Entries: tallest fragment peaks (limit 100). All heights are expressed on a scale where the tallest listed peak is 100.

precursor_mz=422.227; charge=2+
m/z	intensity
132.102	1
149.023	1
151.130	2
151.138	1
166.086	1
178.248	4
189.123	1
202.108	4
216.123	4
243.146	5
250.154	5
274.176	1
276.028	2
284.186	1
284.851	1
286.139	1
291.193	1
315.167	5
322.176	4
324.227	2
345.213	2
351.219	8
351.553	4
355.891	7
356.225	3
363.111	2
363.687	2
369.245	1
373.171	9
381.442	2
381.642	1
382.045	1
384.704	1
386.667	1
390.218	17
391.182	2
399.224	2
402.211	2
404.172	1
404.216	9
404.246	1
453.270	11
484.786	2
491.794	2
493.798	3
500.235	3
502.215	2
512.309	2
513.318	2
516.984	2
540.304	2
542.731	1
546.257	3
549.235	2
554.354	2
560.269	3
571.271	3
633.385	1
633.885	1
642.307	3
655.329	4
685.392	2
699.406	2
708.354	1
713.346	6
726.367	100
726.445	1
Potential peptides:
1. LPLESDAV 99%
Mods: none
Chemical formula: C37H62N8O14
Calculated mass: 842.4385 Da
Matched intensity: 47%
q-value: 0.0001
Source protein: Heterogeneous nuclear ribonucleoprotein K (HNRNPK, P61978)
Protein positions: 123-130
Order taken from the database: L1-L3
Fragment assignments: [(189.123, "y2 +AV"), (391.182, "y4 +SD"), (324.227, "b3 +LPL"), (453.270, "b4 +E"), (540.304, "b5 +S"), (655.329, "b6 +D"), (726.367, "b7 +A"), (286.139, "y3-H2O"), (373.171, "y4-H2O"), (502.215, "y5-H2O"), (708.354, "b7-H2O"), (512.309, "a5")]

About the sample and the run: Origin (species): Homo sapiens. Sample conditions: material: CD34-enriched hematopoietic progenitor cells from mobilized blood; clinical group: benign (no hematological malignancy); extract: HLA class I peptides (W6/32 immunoaffinity); method: nano-LC-MS/MS, Orbitrap Fusion Lumos, CID, positive. Digestion enzyme: none used. Fragmentation technique: CID.